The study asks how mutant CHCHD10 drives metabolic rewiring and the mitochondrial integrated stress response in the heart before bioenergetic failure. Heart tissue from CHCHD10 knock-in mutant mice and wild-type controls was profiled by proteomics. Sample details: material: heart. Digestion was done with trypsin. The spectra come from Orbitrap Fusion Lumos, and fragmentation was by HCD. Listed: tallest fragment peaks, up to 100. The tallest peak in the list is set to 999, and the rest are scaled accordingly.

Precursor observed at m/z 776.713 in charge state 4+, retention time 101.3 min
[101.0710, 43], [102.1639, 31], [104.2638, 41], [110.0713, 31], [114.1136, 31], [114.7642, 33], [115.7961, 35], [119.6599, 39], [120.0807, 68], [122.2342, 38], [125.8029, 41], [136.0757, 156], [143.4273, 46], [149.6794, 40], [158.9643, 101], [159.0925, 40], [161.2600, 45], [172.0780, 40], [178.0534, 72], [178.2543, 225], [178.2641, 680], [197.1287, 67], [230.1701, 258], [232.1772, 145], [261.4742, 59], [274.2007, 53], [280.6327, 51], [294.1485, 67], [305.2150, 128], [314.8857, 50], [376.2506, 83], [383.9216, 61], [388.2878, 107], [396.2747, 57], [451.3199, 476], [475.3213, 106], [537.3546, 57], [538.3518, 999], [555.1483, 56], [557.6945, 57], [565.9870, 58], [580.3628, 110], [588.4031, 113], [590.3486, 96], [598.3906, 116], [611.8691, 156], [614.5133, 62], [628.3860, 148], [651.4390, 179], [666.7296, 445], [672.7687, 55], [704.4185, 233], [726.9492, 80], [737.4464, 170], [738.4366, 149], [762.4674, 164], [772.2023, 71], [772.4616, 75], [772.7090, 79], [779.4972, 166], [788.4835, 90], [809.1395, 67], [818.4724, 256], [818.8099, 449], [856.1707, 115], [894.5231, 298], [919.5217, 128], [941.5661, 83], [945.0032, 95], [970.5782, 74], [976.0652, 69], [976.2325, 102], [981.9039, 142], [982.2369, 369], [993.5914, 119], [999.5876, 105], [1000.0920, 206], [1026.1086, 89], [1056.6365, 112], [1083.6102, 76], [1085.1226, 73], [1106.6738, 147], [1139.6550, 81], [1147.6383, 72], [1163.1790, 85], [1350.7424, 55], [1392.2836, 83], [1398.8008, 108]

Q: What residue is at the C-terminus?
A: Lysine (K).

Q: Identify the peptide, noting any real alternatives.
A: [TMTpro]-QK[TMTpro]LEDK[TMTpro]VEDLVDQLSK[TMTpro]
Confidence: high, 99%

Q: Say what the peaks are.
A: Q immonium (101.0710) | cleaved tag (305.2150) | y1 (451.3199) | y2 (538.3518) | b5^2+ (611.8691) | b8^3+ (628.3860) | y3 (651.4390) | b9^3+ (666.7296) | b10^3+ (704.4185) | b11^3+ (737.4464) | y4-17 (762.4674) | parent-17^4+ (772.4616) | parent-17^4+ M+1 (772.7090) | y4 (779.4972) | b13^3+ (818.4724) | b13^3+ M+1 (818.8099) | b14^3+ (856.1707) | y5 (894.5231) | y11^2+ (941.5661) | y6 (993.5914) | b9^2+ (999.5876) | b9^2+ M+1 (1000.0920) | y7 (1106.6738) | b12^2+ (1163.1790) | y9 (1350.7424)

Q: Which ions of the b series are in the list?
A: b5, b8, b9, b10, b11, b12, b13 and b14.

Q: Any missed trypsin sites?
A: 2, located after K2 and K6.